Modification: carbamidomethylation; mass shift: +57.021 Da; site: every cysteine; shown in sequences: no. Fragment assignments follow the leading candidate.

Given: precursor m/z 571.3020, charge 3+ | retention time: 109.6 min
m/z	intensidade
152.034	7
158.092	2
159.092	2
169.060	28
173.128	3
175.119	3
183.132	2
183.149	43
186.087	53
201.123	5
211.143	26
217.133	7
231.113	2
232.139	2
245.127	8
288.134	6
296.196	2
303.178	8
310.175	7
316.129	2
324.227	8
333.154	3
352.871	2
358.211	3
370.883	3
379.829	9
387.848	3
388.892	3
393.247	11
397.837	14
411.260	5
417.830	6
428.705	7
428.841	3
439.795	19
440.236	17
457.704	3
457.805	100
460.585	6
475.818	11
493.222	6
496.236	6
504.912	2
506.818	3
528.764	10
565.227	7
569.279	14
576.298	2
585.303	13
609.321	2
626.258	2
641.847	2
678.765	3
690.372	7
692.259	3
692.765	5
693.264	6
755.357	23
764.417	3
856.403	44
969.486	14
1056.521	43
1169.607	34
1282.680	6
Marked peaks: 158.092 [a_2], 159.092 [imm(W)], 169.060 [b_2-NH3], 173.128 [int(LS-CO)], 175.119 [y_1], 183.149 [int(PI-CO)], 186.087 [b_2], 201.123 [int(LS)], 211.143 [int(PI)], 217.133 [int(FP-CO)], 232.139 [y_2], 245.127 [int(FP)], 288.134 [int(TW)], 303.178 [y_3], 316.129 [b_3-NH3], 324.227 [int(PIL)], 333.154 [b_3], 358.211 [int(FPI)], 411.260 [int(PILS)], 428.705 [y_7(2+)], 440.236 [y_4], 460.585 [y_12(3+)], 528.764 [y_9(2+)], 569.279 [y_5], 576.298 [y_10-H2O(2+)], 585.303 [y_10(2+)], 641.847 [y_11(2+)], 690.372 [y_12(2+)], 755.357 [y_6], 856.403 [y_7], 969.486 [y_8], 1056.521 [y_9], 1169.607 [y_10], 1282.680 [y_11]
Proposed peptide: GQFPILSITWEHAGR
Conf.: 99%
Calculated mass: 1710.8842 Da
Precursor error: -0.0 ppm
Bonds covered: 13 of 14
Protein: Leukocyte immunoglobulin-like receptor subfamily A member 3 (LILRA3, Q8N6C8)
Protein positions: 81-95
Taxon: Homo sapiens
Neutral mass: 1710.884 Da
Residues whose order the peaks leave open: G1-Q2

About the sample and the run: Organism of origin: Homo sapiens. The sample: material: monocyte culture supernatant (secretome); method: SDS-PAGE in-gel digest, nanoLC-MS/MS Q Exactive HCD, label-free. Peptides were produced with trypsin as the protease. Fragmentation used: HCD.